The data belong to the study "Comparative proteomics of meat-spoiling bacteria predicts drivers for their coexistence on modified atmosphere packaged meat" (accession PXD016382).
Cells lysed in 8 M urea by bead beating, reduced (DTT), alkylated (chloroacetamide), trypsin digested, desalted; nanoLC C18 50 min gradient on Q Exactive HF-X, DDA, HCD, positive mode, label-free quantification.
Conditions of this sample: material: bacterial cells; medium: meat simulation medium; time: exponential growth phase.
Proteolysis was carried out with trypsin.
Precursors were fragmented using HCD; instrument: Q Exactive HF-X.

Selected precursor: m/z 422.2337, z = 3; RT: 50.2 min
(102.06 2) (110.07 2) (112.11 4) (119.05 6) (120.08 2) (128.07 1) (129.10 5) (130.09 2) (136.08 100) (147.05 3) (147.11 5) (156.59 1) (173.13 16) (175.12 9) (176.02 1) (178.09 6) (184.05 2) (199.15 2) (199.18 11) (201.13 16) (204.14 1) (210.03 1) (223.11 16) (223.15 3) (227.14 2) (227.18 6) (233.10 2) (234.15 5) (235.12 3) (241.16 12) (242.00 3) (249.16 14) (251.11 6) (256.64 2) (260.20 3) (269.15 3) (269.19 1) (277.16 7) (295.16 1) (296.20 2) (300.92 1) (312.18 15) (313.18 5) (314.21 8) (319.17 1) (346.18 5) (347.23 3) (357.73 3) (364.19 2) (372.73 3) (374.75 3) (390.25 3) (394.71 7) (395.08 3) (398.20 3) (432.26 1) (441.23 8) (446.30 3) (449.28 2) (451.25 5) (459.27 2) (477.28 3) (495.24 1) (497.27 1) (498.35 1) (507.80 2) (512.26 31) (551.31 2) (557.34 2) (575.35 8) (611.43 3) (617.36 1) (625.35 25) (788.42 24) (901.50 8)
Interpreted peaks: y1 175.12, y2 312.18, y2++ 156.59, y3 441.23, y4 512.26, y4++ 256.64, y5 625.35, y5++ 313.18, y6 788.42, y6++ 394.71, y7 901.50, y7++ 451.25, y8++ 507.80, y9++ 551.31, b2 251.11, b3 364.19, b4 477.28, y2-NH3 295.16, y4-NH3 495.24, b2-H2O 233.10, b3-H2O 346.18, b4-H2O 459.27, a2 223.11, a4 449.28, int(SL-CO) 173.13, int(LL-CO) 199.18, int(SL) 201.13, int(LL) 227.18, int(LY-CO) 249.16, int(LY) 277.16, int(SLL-H2O) 296.20, int(SLL) 314.21, int(LLY) 390.25, imm(E) 102.06, imm(H) 110.07, imm(Y) 136.08
Peptide candidates: {"YSLLYLAEHR": "almost certain"}
Modifications: none | Monoisotopic mass: 1263.6612 Da | Precursor mass error: +14.3 ppm | Intensity explained: 76% | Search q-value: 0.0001 | From protein: Branched-chain-amino-acid aminotransferase (ilvE, A0A1D2K8Z0) | Position in protein: 250-259 | Taxon: Brochothrix thermosphacta | Observed mass: 1263.679 Da